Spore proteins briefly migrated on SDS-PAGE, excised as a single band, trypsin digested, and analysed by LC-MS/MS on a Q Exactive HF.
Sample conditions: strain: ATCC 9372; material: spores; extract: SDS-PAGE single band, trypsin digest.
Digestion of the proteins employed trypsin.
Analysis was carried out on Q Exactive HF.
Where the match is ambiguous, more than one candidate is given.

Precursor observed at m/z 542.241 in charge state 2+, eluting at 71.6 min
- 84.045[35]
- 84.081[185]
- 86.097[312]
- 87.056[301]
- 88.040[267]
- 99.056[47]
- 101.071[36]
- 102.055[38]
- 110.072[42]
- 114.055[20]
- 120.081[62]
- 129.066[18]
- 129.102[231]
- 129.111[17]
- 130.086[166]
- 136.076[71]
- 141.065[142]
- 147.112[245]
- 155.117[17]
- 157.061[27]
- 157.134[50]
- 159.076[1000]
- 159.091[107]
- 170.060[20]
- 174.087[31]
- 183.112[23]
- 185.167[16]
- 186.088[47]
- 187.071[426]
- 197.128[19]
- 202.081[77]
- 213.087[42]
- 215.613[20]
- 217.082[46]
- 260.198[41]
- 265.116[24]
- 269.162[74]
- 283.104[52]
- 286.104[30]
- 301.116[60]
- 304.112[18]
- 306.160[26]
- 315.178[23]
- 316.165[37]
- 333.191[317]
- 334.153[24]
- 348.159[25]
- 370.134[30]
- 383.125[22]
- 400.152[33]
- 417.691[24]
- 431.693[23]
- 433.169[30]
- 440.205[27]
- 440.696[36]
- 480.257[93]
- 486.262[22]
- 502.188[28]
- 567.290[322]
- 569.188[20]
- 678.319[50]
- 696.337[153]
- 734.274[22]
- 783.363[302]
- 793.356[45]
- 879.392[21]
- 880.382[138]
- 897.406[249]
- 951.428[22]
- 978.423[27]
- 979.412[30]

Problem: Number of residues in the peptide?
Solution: Peptide length = 9 residues.

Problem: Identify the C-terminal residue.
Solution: The residue is lysine (K).

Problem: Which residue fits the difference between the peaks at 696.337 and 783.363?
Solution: The two peaks differ by 87.026; this matches serine (S), residue mass 87.032.

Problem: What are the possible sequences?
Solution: DANSESFWK
Est. probability: 0.99

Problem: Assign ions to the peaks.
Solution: y1 = 147.112 | y2 = 333.191 | y3 = 480.257 | y4 = 567.290 | y5 = 696.337 | y6 = 783.363 | y7 = 897.406 | b2 = 187.071 | b3 = 301.116 | y1-H2O = 129.102 | y1-NH3 = 130.086 | y2-H2O = 315.178 | y2-NH3 = 316.165 | y5-H2O = 678.319 | y7-H2O = 879.392 | y7-NH3 = 880.382 | y7-H2O^2+ = 440.205 | y7-NH3^2+ = 440.696 | b3-H2O = 283.104 | b4-H2O = 370.134 | a1 = 88.040 | a2 = 159.076 | int NS-CO = 174.087 | int AN = 186.088 | int NS = 202.081 | int SE = 217.082 | int SES-H2O = 286.104 | int SES = 304.112 | int FW-CO = 306.160 | int FW = 334.153 | Imm-E-H2O = 84.045 | Imm-K-NH3 = 84.081 | Imm-N = 87.056 | Imm-E = 102.055 | Imm-F = 120.081 | Imm-W = 159.091